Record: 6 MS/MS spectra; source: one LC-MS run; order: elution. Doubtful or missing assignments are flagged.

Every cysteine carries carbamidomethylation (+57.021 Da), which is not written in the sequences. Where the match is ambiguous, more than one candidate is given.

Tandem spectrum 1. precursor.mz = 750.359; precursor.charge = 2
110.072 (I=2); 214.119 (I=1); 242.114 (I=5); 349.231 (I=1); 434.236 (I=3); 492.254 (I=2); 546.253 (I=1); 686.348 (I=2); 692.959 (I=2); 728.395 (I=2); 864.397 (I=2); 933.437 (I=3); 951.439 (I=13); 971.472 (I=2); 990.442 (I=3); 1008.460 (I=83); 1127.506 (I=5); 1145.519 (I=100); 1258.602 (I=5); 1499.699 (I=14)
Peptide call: (+27.99)-NVIHGSDSVESATR
Assignment confidence: 0.40
Fragment matches: 110.072 [imm(H)]; 214.119 [a2]; 242.114 [b2]; 434.236 [y4]; 492.254 [b4]; 546.253 [y5-17]; 951.439 [y9]; 990.442 [y10-18]; 1008.460 [y10]; 1127.506 [y11-18]; 1145.519 [y11]; 1258.602 [y12]

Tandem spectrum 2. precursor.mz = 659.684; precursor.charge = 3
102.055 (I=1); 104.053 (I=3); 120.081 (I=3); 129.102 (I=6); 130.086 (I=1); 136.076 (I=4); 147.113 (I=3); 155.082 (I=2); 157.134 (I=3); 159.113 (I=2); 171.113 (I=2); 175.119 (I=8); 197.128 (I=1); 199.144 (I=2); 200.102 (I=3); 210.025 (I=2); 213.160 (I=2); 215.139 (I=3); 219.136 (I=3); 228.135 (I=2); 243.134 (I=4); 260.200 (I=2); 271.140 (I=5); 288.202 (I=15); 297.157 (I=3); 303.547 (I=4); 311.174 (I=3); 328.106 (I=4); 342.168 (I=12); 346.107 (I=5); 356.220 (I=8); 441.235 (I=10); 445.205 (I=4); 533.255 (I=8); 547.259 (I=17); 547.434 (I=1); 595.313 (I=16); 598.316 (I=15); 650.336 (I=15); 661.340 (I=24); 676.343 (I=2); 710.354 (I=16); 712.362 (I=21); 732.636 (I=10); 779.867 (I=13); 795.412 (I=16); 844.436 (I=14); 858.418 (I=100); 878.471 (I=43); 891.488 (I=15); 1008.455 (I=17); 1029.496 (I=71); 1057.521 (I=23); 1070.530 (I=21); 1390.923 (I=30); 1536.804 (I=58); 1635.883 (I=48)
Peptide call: none found

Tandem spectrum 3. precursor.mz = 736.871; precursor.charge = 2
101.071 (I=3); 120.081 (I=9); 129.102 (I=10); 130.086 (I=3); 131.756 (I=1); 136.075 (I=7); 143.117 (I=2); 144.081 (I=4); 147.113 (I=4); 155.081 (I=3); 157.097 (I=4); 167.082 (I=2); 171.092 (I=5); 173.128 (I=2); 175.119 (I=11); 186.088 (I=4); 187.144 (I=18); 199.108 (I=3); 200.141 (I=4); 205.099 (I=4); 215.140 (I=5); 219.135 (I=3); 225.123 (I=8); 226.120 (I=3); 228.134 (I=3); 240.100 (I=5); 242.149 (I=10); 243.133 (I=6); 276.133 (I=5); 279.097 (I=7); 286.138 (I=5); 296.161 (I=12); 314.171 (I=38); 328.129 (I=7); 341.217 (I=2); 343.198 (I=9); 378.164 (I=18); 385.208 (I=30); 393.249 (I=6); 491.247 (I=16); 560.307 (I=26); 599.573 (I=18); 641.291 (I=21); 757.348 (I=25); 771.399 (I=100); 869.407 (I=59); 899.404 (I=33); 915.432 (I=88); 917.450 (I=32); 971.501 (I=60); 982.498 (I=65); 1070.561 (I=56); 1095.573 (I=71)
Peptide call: (+27.99)-YSVIILDEAHER
Assignment confidence: 0.80
Fragment matches: 136.075 [imm(Y)]; 175.119 [y1]; 279.097 [b2]; 378.164 [b3]; 491.247 [b4]; 641.291 [y5]; 869.407 [y7]; 982.498 [y8]; 1095.573 [y9]

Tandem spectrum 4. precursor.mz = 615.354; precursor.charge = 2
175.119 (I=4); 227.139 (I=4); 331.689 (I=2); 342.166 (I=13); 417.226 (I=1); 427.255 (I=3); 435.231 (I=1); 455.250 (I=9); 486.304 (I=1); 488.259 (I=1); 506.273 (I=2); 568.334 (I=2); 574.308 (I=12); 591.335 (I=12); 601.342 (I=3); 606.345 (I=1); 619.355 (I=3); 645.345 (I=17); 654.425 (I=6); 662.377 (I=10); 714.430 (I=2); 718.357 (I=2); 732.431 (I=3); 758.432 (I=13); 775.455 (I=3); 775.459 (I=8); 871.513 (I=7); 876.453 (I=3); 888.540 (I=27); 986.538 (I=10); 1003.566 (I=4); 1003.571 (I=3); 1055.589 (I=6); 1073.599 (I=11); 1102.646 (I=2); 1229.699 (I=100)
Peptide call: (+27.99)-VVDLLAPYRR
Assignment confidence: 0.90
PTMs: formylation on the N-terminus | Formula: C56H92N16O15
Fragment matches: 175.119 [y1]; 227.139 [b2]; 331.689 [y5^2]; 342.166 [b3]; 417.226 [int PYR]; 427.255 [a4]; 455.250 [b4]; 488.259 [int APYR]; 568.334 [b5]; 574.308 [y4-17]; 591.335 [y4]; 606.345 [prec-18^2]; 645.345 [y5-17]; 662.377 [y5]; 758.432 [y6-17]; 775.459 [y6]; 871.513 [y7-17]; 888.540 [y7]; 986.538 [y8-17]; 1003.566 [y8]; 1055.589 [b9]; 1102.646 [y9]; 1229.699 [prec]

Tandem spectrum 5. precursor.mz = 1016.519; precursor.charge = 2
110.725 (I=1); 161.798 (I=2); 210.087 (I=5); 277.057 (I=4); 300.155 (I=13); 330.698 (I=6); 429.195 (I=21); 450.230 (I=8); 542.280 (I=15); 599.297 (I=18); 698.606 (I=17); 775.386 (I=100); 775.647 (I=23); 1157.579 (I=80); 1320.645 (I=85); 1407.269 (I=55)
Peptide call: (+27.99)-SIAELGIYPAVDPLDSTSR
Assignment confidence: 0.40
Fragment matches: 300.155 [b3]; 429.195 [b4]; 450.230 [y4]; 542.280 [b5]; 599.297 [b6]; 775.386 [y7]; 1157.579 [y11]; 1320.645 [y12]

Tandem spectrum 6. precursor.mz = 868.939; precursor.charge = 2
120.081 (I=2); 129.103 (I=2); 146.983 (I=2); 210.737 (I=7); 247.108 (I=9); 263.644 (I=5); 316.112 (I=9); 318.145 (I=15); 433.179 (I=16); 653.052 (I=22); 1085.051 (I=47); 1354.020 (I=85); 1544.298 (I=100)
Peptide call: (+27.99)-AFADEIGIPFLETSAK
Assignment confidence: 0.40
Fragment matches: 120.081 [imm(F)]; 129.103 [y1-18]; 247.108 [b2]; 318.145 [b3]; 433.179 [b4]

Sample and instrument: Taxonomy: Chlamydomonas reinhardtii. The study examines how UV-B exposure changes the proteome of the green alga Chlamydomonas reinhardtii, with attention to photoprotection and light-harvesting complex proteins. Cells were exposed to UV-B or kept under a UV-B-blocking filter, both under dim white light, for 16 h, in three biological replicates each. Sample details: material: cells, membrane-enriched pellet; treatment: UV-B; time: 16 h; medium: High Salt Medium. The digesting enzyme was trypsin. Acquisition was done on Q Exactive HF.